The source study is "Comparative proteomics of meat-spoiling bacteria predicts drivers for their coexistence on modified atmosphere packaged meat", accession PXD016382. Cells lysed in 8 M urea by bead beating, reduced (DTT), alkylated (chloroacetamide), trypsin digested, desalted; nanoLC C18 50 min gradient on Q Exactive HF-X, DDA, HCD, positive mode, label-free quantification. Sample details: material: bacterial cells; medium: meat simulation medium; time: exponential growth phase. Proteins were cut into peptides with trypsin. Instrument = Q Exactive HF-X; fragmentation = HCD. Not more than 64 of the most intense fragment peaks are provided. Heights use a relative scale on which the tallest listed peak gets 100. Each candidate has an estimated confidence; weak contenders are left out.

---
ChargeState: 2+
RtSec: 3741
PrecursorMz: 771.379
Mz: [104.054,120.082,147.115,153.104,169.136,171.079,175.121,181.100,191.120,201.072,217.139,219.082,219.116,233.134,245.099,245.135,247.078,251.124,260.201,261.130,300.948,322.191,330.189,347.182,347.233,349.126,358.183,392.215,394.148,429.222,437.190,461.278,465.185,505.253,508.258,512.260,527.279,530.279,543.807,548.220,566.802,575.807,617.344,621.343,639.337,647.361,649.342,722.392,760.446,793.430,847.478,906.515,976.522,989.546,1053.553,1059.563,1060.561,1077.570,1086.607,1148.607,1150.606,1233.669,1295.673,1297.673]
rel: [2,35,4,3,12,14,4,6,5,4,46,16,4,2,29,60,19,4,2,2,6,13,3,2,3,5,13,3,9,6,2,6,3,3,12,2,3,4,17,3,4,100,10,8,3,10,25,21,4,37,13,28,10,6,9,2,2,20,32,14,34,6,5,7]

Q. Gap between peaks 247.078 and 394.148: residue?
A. The separation is 147.070, consistent with phenylalanine (F) at residue mass 147.068.

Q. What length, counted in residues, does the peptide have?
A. 13 residues.

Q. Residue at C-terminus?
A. The residue is lysine (K).

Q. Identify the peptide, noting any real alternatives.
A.
1) N[+0.9840]MFATESIWNSIK: 99%

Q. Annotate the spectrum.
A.
- 147.12: y1
- 260.20: y2
- 347.23: y3
- 461.28: y4
- 647.36: y5
- 760.45: y6
- 847.48: y7
- 976.52: y8
- 1077.57: y9
- 1148.61: y10
- 1295.67: y11
- 247.08: b2
- 394.15: b3
- 465.19: b4
- 1059.56: y9-H2O
- 530.28: y9-H2O^2
- 639.34: y11-H2O^2
- 548.22: b5-H2O
- 219.08: a2
- 437.19: a4
- 104.05: Imm-M
- 120.08: Imm-F
- 1060.56: y9-H2O+i

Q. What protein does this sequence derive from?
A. Aldehyde-alcohol dehydrogenase (CKN69_12380, A0A2R8A1J6, Carnobacterium divergens), residues 80 to 92 (not unique: other genes encoding it, 2).

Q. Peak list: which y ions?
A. y1, y2, y3, y4, y5, y6, y7, y8, y9, y10 and y11.

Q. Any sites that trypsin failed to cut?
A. No missed cleavages.

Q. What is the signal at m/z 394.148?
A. m/z 394.148 represents b3, namely the first 3 residues (NMF), charge 1+.